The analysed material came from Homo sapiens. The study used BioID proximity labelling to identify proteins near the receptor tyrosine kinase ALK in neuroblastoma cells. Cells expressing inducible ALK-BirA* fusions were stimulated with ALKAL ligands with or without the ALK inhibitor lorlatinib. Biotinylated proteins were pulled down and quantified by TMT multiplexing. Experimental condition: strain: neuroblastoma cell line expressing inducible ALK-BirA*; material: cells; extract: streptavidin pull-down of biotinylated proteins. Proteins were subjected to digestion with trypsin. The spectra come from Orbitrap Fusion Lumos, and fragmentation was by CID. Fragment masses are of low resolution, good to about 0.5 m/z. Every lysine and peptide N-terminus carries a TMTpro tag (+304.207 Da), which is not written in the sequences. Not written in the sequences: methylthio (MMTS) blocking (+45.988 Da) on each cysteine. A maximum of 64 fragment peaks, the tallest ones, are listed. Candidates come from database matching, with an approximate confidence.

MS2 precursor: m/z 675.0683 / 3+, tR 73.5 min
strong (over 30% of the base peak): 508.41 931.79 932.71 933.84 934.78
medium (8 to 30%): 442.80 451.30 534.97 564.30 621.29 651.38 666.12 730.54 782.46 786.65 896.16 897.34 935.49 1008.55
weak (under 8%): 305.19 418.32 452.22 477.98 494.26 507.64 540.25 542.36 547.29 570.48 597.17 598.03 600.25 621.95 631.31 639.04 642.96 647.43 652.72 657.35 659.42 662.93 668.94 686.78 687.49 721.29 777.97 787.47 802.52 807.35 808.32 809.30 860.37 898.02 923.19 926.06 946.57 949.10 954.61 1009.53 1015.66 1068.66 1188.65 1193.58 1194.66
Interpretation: FKMPEMSIK, 99%
Elemental formula: C74[13C]21H158N14[15N]6O22S2 | Monoisotopic mass: 2022.1828 Da | Precursor error: +0.2 ppm | Explained intensity: 27% | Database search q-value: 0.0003 | Protein match: Neuroblast differentiation-associated protein AHNAK (AHNAK, Q09666) | Neutral mass: 2022.183 Da | Stretches of unproven order: P4-E5
Marked peaks:
442.80 b2^2
451.30 y1
508.41 b3^2
564.30 y2
570.48 y7^2
621.29 b5^2
651.38 y3
730.54 b7^2
782.46 y4
786.65 y8^2
1008.55 y6
1009.53 y6 13C
1015.66 b3